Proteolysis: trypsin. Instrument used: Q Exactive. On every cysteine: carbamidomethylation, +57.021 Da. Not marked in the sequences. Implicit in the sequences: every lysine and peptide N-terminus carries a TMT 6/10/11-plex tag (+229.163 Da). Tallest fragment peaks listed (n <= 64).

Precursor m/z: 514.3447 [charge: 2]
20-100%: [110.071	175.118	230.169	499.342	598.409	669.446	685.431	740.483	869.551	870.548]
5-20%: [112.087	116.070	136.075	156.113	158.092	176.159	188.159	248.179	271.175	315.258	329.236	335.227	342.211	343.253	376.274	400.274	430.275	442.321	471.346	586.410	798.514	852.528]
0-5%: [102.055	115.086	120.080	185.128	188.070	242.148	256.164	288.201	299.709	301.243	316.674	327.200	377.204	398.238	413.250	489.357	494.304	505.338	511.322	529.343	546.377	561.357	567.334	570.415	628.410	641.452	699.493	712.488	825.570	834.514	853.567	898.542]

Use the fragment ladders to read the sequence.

Charge 2+ and m/z 514.3447 put the neutral mass of the precursor at 1026.675 Da.

y-ion series, C-terminus onward, starting at 19.018 (water plus a proton):
y1 175.118: +156.100 = R
y2 288.201: +113.083 = L/I
y4 430.275: +142.074 = maybe A + A
y5 529.343: +99.068 = V
y6 628.410: +99.067 = V
y7 685.431: +57.021 = G
Spacing between the final y ion and MH+: 342.25 = L/I with the terminal +229.16

b ladder, read from the N-terminal end, beginning with a proton (1.007):
b1 343.253: +342.246 = L/I with the terminal +229.16
b2 400.274: +57.021 = G
b3 499.342: +99.068 = V
b4 598.409: +99.067 = V
b5 669.446: +71.037 = A
b6 740.483: +71.037 = A
b7 853.567: +113.084 = L/I
What is left from the last b ion to MH+ less water: 156.10 = R

The matched sequence, LGVVAALR, has a theoretical mass of 1026.675 Da. These steps cannot tell L from I.

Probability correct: 99%
Peak identities: y1 (175.118) | y2 (288.201) | y4 (430.275) | y5 (529.343) | y6 (628.410) | y7 (685.431) | b1 (343.253) | b2 (400.274) | b3 (499.342) | b4 (598.409) | b5 (669.446) | b6 (740.483) | b7 (853.567) | y1-NH3 (158.092) | y2-NH3 (271.175) | y3-NH3 (342.211) | y4-NH3 (413.250) | a1 (315.258) | a3 (471.346) | a4 (570.415) | a5 (641.452) | a6 (712.488) | a7 (825.570) | prec-H2O++ (505.338) | int(AL) (185.128) | int(VAA) (242.148) | int(GVV) (256.164) | int(GVVA) (327.200) | R-NH3 immonium (112.087) | intact tag (230.169)